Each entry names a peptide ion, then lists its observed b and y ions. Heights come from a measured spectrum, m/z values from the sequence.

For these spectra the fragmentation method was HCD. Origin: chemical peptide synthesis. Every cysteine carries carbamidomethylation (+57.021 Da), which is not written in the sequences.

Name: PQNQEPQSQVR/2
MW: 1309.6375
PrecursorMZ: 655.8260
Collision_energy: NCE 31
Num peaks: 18
175.119 90 y1
226.119 519 b2
274.187 40 y2
340.162 170 b3
357.698 20 y6 2+
402.246 30 y3
468.220 120 b4
489.278 90 y4
543.270 20 y9 2+
597.263 230 b5
607.300 60 y10 2+
617.337 20 y5
714.389 999 y6
822.374 10 b7
843.432 270 y7
971.490 200 y8
1085.533 689 y9
1213.592 60 y10

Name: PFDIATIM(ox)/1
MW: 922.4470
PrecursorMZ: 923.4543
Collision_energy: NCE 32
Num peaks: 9
166.053 511 y1
245.128 204 b2
279.137 250 y2
360.155 999 b3
380.185 114 y3
473.239 454 b4
544.277 340 b5
645.324 500 b6
758.408 204 b7

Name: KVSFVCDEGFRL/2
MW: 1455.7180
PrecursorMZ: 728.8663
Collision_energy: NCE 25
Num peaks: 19
228.171 250 b2
288.203 40 y2
315.203 80 b3
462.271 80 b4
492.293 130 y4
498.234 20 y8 2+
561.340 180 b5
621.336 370 y5
663.319 160 b11 2+
664.819 60 y11 2+
721.370 50 b6
736.362 130 y6
836.397 200 b7
896.393 490 y7
965.440 60 b8
995.461 320 y8
1142.530 220 y9
1229.562 999 y10
1328.630 230 y11

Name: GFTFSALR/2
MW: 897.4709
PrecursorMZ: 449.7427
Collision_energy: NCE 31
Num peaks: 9
175.119 210 y1
205.097 280 b2
288.203 60 y2
297.174 30 y5 2+
306.145 130 b3
359.240 150 y3
446.272 999 y4
593.341 669 y5
694.388 799 y6

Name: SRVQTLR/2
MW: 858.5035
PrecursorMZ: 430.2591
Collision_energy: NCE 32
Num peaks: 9
175.119 999 y1
244.140 182 b2
288.203 91 y2
389.251 182 y3
471.267 182 b4
517.309 363 y4
572.315 363 b5
616.378 908 y5
685.399 363 b6

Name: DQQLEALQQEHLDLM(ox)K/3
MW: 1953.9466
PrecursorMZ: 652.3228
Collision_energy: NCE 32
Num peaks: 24
147.113 210 y1
244.093 999 b2
294.148 210 y2
372.151 460 b3
386.705 40 y6 2+
407.232 220 y3
485.235 100 b4
515.255 40 y8 2+
522.259 190 y4
579.285 120 y9 2+
635.343 150 y5
635.827 300 y10 2+
671.345 440 y11 2+
735.867 440 y12 2+
772.402 190 y6
792.409 330 y13 2+
798.399 10 b7
856.438 110 y14 2+
901.445 160 y7
1029.503 170 y8
1157.562 130 y9
1270.646 60 y10
1341.683 60 y11
1470.726 20 y12

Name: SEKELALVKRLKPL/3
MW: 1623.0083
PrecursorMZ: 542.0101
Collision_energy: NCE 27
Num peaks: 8
217.082 333 b2
229.155 888 y2
474.219 111 b4
519.363 222 y9 2+
575.905 444 y10 2+
640.427 888 y11 2+
698.438 666 b12 2+
704.474 999 y12 2+